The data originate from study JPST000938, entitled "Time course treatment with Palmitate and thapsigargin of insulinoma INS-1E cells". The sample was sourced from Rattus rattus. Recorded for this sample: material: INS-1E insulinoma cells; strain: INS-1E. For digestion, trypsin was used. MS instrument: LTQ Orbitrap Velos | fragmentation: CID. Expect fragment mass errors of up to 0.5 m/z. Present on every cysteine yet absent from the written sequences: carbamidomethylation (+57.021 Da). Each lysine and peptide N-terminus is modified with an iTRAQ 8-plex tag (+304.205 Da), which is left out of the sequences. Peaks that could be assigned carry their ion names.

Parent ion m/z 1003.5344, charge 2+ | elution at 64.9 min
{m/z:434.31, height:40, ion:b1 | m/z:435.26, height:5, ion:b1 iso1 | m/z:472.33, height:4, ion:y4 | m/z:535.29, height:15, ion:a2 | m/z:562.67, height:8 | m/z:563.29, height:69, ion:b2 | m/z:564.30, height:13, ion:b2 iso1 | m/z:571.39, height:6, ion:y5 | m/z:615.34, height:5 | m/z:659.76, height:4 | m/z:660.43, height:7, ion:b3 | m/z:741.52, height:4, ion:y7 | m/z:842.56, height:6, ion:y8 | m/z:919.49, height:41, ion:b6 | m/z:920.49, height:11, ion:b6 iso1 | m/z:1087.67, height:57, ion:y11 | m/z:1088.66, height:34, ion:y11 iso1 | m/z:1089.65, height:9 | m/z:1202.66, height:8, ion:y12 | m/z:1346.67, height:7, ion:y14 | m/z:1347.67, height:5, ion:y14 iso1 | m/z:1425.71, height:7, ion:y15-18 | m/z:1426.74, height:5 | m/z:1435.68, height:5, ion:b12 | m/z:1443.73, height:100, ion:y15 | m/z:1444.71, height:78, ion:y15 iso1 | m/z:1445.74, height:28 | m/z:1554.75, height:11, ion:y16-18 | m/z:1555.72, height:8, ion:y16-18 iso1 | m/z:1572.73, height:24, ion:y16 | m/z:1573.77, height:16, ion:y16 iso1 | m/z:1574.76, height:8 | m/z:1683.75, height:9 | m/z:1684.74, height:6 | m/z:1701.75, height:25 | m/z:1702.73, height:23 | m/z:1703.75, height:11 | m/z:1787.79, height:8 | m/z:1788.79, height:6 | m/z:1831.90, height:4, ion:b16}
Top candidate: EEPGSDSGTTAVVALIR
Confidence in the match: 99%
Chemical formula: C78[13C]7H144N23[15N]O31; Theoretical neutral mass: 2005.0635 Da; Share of listed intensity explained: 79%; Bonds covered: 10 of 16; Protein match: Protein phosphatase 1G (Ppm1g, F1LNI5)